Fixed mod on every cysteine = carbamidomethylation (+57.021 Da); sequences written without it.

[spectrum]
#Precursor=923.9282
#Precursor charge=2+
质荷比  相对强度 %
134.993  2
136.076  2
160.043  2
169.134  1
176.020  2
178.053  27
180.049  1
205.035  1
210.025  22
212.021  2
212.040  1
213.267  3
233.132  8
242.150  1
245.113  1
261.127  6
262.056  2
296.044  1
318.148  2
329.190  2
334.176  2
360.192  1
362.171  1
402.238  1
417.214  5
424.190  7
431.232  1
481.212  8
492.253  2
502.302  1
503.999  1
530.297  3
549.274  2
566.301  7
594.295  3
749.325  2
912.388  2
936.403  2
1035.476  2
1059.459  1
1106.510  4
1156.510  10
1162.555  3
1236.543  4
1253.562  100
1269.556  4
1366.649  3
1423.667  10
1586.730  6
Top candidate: M(ox)LYGLPPFYCRDVAE
How sure: 0.99
Could also be: none
Mods: oxidation on M1
Chemical formula: C84H123N19O24S2
Calculated mass: 1845.8430 Da
Cleavages seen: 8 of 14
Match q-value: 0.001
Order taken from the database: M1-L2, C10-E15
Annotated peaks:
| m/z | ion |
|---|---|
| 749.33 | y6 |
| 912.39 | y7 |
| 1059.46 | y8 |
| 1156.51 | y9 |
| 1253.56 | y10 |
| 1366.65 | y11 |
| 1423.67 | y12 |
| 1586.73 | y13 |
| 261.13 | b2 |
| 424.19 | b3 |
| 481.21 | b4 |
| 594.30 | b5 |
| 1236.54 | y10-NH3 |
| 360.19 | b3-CH4SO |
| 417.21 | b4-CH4SO |
| 530.30 | b5-CH4SO |
| 233.13 | a2 |
| 566.30 | a5 |
| 334.18 | int(LYG) |
| 431.23 | int(YGLP) |
| 136.08 | imm Y |

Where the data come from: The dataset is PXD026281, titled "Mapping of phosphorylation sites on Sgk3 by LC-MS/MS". The biological material was derived from Homo sapiens. Sample conditions: strain: Sf9 insect cells (expression host); material: purified recombinant Sgk3 protein; extract: GluC digest. Peptides were generated by digestion with Glu-C. The spectra were recorded on Q Exactive. Note that fragments of known charge are reported as if singly charged.